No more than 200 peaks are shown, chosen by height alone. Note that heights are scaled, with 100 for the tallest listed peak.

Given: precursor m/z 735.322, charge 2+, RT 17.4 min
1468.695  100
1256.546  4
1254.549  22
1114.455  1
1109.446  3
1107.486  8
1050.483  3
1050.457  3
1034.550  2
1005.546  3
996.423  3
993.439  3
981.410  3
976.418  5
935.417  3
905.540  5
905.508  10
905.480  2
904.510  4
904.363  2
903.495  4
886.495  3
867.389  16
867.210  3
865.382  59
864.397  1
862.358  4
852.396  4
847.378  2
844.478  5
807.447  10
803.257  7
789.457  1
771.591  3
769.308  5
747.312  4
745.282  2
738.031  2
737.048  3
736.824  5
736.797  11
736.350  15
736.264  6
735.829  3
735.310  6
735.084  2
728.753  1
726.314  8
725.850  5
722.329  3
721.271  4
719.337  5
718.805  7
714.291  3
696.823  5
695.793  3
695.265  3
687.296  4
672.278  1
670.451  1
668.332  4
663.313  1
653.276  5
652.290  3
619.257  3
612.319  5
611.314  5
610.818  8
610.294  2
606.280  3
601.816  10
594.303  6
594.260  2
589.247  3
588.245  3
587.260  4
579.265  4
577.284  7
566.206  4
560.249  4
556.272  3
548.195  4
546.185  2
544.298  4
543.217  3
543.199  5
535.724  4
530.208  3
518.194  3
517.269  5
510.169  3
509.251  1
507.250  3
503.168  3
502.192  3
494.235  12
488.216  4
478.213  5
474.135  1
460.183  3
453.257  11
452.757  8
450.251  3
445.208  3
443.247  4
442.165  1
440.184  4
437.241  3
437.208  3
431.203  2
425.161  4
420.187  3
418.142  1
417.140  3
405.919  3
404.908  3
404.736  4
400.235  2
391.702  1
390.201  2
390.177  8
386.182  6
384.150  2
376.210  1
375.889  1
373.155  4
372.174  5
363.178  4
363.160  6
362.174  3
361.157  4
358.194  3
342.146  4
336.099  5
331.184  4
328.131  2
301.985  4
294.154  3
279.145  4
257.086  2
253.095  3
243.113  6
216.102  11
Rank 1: SQFGGQPC(cam)TGSSTR (confident, 99%)
PTMs: carbamidomethylation on C8; Chemical formula: C58H92N20O23S; Calculated monoisotopic mass: 1468.6365 Da; Matched intensity: 20%; Bonds covered: 7 of 13; Observed mass: 1468.629 Da; Residues whose order the peaks leave open: S1-Q2, P7-C8, G10-R14
Peak annotations:
507.250	y5
865.382	y8
993.439	y9
1050.457	y10
1107.486	y11
1254.549	y12
363.160	b3
420.187	b4
862.358	b8
847.378	y8-18
976.418	y9-17
488.216	y9-18(2+)
619.257	y12-17(2+)
460.183	b5-17
587.260	b6-18
588.245	b6-17
726.314	parent-18(2+)
390.177	int. QFGG

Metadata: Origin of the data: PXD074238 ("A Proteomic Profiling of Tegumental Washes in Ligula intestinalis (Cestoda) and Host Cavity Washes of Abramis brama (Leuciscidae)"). Sample details: extract: PBS wash with protease inhibitors. The protease here was trypsin. The peptides were measured on timsTOF Pro.